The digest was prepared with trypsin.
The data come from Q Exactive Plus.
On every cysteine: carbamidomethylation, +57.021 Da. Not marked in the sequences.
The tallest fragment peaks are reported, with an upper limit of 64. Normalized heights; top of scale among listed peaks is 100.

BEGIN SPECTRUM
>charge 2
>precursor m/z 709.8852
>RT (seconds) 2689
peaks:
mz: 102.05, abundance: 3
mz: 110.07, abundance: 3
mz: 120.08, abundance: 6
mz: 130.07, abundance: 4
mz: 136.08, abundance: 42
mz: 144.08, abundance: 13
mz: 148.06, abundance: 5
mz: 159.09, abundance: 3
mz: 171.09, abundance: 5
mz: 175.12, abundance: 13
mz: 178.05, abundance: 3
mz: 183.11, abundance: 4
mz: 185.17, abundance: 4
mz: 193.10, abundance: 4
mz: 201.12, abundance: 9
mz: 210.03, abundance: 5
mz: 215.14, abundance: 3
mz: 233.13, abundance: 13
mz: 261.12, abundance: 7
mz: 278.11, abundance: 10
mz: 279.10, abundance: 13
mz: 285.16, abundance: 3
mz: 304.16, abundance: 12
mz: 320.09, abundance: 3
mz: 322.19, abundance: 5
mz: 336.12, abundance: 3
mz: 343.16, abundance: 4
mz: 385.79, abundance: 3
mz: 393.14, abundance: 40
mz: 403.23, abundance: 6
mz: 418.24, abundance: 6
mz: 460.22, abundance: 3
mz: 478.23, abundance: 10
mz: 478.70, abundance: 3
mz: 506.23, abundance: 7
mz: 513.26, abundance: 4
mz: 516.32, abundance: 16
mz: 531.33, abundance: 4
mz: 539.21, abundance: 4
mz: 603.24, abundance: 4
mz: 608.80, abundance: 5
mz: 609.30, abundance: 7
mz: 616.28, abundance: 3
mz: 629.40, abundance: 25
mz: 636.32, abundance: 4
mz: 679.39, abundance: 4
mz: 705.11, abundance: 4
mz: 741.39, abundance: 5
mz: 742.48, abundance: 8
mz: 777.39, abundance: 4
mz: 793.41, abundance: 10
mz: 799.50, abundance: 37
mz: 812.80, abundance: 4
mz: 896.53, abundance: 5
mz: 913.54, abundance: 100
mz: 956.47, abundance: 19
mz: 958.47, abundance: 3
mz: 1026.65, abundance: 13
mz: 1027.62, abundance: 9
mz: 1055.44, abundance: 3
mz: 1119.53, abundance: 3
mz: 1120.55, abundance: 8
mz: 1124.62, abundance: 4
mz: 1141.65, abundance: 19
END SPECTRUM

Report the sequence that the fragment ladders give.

In neutral form, the 2+ precursor at m/z 709.8852 has a mass of 1417.756 Da.

Reading the y ions from the C-terminus, with water plus a proton (19.018) as the start:
y1 175.12: +156.10 = R
y2 304.16: +129.04 = E
y3 403.23: +99.07 = V
y4 516.32: +113.09 = L/I
y5 629.40: +113.08 = L/I
y6 742.48: +113.08 = L/I
y7 799.50: +57.02 = G
y8 913.54: +114.04 = N
y10 1141.65: +228.11 = possibly D + L/I, or E + V, or M + P
From the final y ion to the full peptide (MH+): 277.11 = possibly N + Y

Take a proton (1.007) as the start and read the b series from the N-terminus:
b? 278.11: +277.10 = possibly N + Y
b? 393.14: +115.03 = D
b? 506.23: +113.09 = L/I

Together the steps give [gap 277.10]DLNGLLLVER, with each open stretch written as its mass. L is written for L/I.

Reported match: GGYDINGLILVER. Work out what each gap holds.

The gap of 277.10 is GGY, calculated 277.106.
Peptide mass: 1417.757 Da (calculated).

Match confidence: 0.99
Annotation: 913.54: y8, 136.08: immonium Y, 393.14: b4, 799.50: y7, 629.40: y5, 1141.65: y10, 516.32: y4, 1026.65: y9, 279.10: internal YD, 175.12: y1, 304.16: y2, 478.23: a5, 278.11: b3, 742.48: y6, 506.23: b5, 403.23: y3, 896.53: y8-17, 603.24: b6-17, 1124.62: y10-17, 343.16: internal DIN, 336.12: internal GYD, 102.05: immonium E, 285.16: internal ING